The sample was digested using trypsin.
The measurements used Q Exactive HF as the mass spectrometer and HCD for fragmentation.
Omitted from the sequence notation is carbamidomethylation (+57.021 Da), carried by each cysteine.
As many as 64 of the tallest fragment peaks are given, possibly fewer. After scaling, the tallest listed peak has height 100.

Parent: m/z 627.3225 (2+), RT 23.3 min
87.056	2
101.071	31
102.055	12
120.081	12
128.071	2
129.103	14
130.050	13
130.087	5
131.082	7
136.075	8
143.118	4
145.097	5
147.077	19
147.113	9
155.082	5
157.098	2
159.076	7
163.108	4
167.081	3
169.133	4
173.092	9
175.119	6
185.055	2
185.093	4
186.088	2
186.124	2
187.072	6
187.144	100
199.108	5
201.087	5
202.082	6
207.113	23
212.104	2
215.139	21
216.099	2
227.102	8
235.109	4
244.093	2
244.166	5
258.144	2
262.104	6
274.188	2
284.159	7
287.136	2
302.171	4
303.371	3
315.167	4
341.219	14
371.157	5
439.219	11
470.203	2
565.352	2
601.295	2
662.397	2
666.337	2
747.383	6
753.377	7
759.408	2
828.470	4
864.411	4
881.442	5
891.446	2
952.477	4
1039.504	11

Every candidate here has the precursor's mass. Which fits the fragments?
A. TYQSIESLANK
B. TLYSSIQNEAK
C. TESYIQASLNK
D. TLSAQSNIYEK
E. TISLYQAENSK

Candidate D.

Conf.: confident, 99%
Peaks accounted for:
187.144: a2
101.071: Q immonium
215.139: b2
129.103: y1-H2O
102.055: E immonium
439.219: y3
1039.504: y9
147.113: y1
136.075: Y immonium
753.377: y6
284.159: b3-H2O
881.442: y7
130.087: y1-NH3
952.477: y8
315.167: int(SNI)
864.411: y7-NH3
302.171: b3
287.136: int(SAQ)
258.144: y2-H2O
87.056: N immonium